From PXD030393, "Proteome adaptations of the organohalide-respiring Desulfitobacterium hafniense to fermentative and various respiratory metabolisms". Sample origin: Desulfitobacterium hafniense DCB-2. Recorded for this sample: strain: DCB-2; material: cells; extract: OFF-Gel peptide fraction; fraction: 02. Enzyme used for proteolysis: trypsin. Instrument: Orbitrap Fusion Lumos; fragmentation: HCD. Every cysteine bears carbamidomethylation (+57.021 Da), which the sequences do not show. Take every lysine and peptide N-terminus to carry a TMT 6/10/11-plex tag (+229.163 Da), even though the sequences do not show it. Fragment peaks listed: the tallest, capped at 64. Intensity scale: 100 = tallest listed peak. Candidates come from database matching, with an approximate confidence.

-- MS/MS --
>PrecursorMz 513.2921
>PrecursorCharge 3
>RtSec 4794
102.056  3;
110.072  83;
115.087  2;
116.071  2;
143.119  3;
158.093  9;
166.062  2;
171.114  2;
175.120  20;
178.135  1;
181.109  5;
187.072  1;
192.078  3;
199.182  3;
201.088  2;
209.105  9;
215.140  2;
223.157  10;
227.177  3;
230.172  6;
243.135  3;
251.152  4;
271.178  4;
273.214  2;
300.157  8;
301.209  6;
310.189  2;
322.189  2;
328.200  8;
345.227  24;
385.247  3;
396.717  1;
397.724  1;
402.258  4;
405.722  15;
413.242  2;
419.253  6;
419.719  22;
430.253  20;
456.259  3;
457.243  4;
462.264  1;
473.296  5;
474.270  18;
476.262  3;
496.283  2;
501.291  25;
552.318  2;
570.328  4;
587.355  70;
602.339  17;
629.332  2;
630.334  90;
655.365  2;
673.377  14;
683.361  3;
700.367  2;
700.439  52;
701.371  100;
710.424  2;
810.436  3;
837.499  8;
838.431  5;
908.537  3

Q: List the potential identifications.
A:
* AEAEAHILEGLR | near certain

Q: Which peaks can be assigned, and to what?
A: 175.12 [y1], 345.23 [y3], 474.27 [y4], 587.36 [y5], 700.44 [y6], 837.50 [y7], 419.25 [y7(2+)], 908.54 [y8], 301.21 [b1], 430.25 [b2], 501.29 [b3], 630.33 [b4], 701.37 [b5], 838.43 [b6], 419.72 [b6(2+)], 476.26 [b7(2+)], 158.09 [y1-17], 271.18 [y2-17], 328.20 [y3-17], 456.26 [y4-18], 457.24 [y4-17], 570.33 [y5-17], 683.36 [b5-18], 673.38 [b11-18(2+)], 273.21 [a1], 402.26 [a2], 473.30 [a3], 602.34 [a4], 810.44 [a6], 143.12 [GL-28 internal], 171.11 [GL internal], 181.11 [AH-28 internal], 187.07 [EG internal], 199.18 [IL-28 internal], 201.09 [EA internal], 209.11 [AH internal], 215.14 [LE-28 internal], 223.16 [HI-28 internal], 227.18 [IL internal], 243.14 [LE internal], 251.15 [HI internal], 300.16 [LEG internal], 322.19 [AHI internal], 413.24 [ILEG internal], 102.06 [immonium E], 110.07 [immonium H], 230.17 [intact tag]

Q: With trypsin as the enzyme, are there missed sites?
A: There are none.

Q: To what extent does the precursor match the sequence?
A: Theory gives m/z 513.2894; the error is then +5.3 ppm.